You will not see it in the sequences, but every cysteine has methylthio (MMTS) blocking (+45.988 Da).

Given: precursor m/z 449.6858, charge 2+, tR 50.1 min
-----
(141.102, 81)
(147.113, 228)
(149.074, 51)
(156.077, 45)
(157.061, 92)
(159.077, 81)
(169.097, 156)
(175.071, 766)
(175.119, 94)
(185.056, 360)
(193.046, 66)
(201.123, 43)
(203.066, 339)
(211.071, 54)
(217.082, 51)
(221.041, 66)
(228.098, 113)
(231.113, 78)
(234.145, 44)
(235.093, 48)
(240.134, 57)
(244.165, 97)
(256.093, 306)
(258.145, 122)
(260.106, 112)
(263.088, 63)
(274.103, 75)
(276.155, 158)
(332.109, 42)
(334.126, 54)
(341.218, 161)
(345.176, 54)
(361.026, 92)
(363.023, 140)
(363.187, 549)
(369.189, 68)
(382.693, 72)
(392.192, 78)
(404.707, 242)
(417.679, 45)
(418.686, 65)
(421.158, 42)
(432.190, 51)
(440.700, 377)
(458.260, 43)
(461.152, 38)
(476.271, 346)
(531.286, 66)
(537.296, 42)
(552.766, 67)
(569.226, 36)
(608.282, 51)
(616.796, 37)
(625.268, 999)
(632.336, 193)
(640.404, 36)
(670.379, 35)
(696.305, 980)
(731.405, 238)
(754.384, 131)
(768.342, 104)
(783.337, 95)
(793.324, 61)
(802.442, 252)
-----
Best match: DSACLSEK (prob. 0.99)
Mods: only the fixed ones; Calculated mass: 897.3572 Da; Protein: Ankyrin repeat domain-containing protein 11 (Ankrd11, E9Q4F7); Species: Mus musculus; Precursor neutral mass: 897.357 Da
Peak assignments:
- 625.268: y5
- 696.305: y6
- 175.071: a2
- 363.187: y3
- 185.056: b2-H2O
- 476.271: y4
- 203.066: b2
- 256.093: b3-H2O
- 147.113: y1
- 276.155: y2
- 258.145: y2-H2O
- 783.337: y7
- 159.077: internal SA
- 274.103: b3
- 193.046: internal AC-CO
- 221.041: internal AC
- 263.088: internal CL
- 345.176: y3-H2O
- 334.126: internal ACL
- 217.082: internal SE
- 235.093: internal CL-CO
- 201.123: internal LS
- 458.260: y4-H2O
- 421.158: internal SACL

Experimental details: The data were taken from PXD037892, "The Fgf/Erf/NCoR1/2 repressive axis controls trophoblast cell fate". The sample derives from Mus musculus. Recorded for this sample: strain: TSGFP trophoblast stem cell line; material: trophoblast stem cells; genotype: Tbl1x-3xFlag overexpression; treatment: PD0325901; dose: 3 µM; extract: anti-FLAG co-immunoprecipitation of nuclear extract, on-bead digest; method: Orbitrap Fusion Lumos. Proteolytic enzyme: trypsin. Fragmentation: HCD.